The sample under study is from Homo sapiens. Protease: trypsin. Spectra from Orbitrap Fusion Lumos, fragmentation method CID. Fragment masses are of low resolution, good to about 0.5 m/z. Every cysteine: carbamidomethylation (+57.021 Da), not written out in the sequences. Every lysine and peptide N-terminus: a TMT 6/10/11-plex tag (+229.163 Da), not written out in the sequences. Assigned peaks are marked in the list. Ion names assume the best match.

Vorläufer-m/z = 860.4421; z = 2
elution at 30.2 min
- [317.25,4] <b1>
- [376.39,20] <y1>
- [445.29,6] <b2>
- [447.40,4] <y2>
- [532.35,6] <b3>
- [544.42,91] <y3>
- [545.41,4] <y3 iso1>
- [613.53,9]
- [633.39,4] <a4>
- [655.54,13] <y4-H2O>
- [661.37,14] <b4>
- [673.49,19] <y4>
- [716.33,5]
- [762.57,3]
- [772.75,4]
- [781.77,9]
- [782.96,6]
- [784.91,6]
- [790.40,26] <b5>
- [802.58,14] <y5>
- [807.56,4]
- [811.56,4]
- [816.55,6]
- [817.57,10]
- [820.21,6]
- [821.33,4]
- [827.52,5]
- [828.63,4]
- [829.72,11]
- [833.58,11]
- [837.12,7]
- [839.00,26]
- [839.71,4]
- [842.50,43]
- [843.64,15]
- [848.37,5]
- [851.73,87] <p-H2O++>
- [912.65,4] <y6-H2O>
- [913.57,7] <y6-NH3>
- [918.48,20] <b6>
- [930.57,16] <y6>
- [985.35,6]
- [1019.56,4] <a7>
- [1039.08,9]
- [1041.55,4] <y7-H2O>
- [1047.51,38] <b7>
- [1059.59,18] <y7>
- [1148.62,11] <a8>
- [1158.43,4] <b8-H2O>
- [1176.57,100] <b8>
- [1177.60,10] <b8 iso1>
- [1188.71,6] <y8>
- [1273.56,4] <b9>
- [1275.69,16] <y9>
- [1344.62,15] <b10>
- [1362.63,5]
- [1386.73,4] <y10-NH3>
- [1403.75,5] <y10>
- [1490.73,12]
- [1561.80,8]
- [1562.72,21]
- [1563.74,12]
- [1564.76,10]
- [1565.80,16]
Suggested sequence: SQSEEQEEPAK, probability 99%
Mods: only the fixed ones
Molecular formula: C66[13C]8H120N16[15N]2O28
Calculated mass: 1718.8729 Da
Matched intensity: 66%
Protein: Calcium-independent phospholipase A2-gamma (PNPLA8, Q9NP80)
Neutral mass: 1718.870 Da